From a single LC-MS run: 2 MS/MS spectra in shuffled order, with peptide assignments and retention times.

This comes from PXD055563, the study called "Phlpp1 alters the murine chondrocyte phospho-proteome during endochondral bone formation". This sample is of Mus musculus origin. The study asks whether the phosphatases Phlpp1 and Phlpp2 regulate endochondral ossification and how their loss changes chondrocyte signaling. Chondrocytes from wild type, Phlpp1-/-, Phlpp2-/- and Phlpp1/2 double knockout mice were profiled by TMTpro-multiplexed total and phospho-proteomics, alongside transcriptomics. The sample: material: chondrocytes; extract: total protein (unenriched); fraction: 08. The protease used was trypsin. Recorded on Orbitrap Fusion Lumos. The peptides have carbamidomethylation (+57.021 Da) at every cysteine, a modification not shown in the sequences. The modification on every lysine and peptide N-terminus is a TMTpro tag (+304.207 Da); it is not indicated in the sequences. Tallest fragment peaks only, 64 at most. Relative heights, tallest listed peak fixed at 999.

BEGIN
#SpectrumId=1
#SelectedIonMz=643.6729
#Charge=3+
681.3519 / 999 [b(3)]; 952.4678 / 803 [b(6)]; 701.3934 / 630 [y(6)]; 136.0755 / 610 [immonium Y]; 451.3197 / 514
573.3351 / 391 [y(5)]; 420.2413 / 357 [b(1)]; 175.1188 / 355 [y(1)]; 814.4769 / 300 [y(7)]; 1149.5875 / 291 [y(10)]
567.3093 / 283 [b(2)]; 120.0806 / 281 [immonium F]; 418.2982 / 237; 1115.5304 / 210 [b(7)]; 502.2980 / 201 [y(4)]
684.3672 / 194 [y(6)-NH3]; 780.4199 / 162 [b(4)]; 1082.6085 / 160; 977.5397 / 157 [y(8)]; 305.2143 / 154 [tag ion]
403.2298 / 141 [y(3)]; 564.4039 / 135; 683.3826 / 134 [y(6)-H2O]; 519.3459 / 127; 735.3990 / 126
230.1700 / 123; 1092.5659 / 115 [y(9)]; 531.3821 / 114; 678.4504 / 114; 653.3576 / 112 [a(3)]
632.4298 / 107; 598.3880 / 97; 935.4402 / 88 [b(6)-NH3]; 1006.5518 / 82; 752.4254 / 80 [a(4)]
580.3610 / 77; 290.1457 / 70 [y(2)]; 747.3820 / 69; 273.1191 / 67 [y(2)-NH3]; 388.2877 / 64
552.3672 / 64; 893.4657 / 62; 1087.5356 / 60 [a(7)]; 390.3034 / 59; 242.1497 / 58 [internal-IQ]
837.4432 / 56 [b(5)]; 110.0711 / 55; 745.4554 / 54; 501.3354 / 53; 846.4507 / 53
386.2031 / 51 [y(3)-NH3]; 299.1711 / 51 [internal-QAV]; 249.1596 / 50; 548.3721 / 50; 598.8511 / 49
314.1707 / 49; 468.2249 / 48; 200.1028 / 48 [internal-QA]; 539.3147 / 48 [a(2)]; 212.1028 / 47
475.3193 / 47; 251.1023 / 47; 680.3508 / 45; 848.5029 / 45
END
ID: DFNVGDYIQAVLDR
Confidence in the match: 0.99
Elution time: 125.3 minutes

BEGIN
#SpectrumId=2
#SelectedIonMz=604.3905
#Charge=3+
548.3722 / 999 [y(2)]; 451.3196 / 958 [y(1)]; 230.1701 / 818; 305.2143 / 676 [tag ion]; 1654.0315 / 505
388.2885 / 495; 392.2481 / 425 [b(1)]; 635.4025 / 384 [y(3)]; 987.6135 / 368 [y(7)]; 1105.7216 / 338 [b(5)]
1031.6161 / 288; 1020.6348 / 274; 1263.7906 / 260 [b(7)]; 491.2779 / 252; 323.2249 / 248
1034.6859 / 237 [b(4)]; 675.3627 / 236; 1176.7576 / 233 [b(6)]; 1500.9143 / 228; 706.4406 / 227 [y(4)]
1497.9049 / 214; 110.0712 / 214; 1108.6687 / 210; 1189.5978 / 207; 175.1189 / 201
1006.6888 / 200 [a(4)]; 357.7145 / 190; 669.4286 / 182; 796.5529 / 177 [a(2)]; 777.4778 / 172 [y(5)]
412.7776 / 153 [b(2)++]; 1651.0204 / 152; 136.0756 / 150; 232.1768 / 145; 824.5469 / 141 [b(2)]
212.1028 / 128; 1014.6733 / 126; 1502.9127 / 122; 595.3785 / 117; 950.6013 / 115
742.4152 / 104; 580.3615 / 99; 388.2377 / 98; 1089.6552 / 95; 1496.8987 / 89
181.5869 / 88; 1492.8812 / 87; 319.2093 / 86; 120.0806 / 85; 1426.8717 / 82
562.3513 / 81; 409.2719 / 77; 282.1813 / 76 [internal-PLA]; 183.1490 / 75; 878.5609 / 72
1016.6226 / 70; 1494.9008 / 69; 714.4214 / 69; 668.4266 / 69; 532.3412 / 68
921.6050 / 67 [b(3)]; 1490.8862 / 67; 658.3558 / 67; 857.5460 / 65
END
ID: SKPLAASPK
Confidence in the match: 0.99
Elution time: 51.8 minutes